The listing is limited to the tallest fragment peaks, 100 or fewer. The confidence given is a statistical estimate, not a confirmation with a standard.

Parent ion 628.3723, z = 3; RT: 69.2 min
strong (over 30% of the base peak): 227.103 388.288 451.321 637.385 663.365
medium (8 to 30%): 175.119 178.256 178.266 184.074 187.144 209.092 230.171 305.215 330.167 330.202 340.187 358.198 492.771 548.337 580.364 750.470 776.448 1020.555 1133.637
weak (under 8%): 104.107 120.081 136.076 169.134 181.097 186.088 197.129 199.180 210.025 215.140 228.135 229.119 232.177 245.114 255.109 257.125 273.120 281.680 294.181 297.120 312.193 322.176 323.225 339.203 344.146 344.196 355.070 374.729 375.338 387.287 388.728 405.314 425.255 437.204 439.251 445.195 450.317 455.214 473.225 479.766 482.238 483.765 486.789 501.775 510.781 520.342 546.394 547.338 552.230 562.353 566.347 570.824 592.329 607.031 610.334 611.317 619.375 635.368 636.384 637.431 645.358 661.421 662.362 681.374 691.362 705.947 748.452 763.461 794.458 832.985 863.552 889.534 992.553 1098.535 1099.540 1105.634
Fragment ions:
ion	m/z
y1	451.321
y2	580.364
y3	637.385
y4	750.470
y5	863.552
y7^2	705.947
y8^2	763.461
b2	245.114
b3	358.198
b4	473.225
b6	1020.555
b6^2	510.781
b7	1133.637
y2-H2O	562.353
y2-H2O^2	281.680
y3-H2O	619.375
b2-H2O	227.103
b3-H2O	340.187
b4-H2O	455.214
b6-H2O^2	501.775
a3	330.202
int(TLD)	330.167
int(LDD)	344.146
int(TLDD)	445.195
int(DK[TMTpro]L)	661.421
int(DDK[TMTpro])	663.365
int(LDDK[TMTpro])	776.448
tag ion	305.215
Possible sequences:
1) [Acetyl]-TTLDDK[TMTpro]LLGEK[TMTpro], secure, 99%
Modifications: acetylation on the N-terminus, a TMTpro tag on K6 and a TMTpro tag on K11; Calculated monoisotopic mass: 1882.0908 Da; Mass error: +2.2 ppm; Protein match: Phosducin-like protein (Pdcl, Q9DBX2); Taxon: Mus musculus; Measured neutral mass: 1882.095 Da; Residues the ladder does not order: T1-T2, D5-K6

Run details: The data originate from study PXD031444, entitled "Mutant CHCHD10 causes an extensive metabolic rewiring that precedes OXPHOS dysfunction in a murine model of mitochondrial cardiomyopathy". Material from Mus musculus was analysed. The sample: material: heart. Enzymatic digestion was performed using trypsin. Instrument: Orbitrap Fusion Lumos (fragmentation by HCD).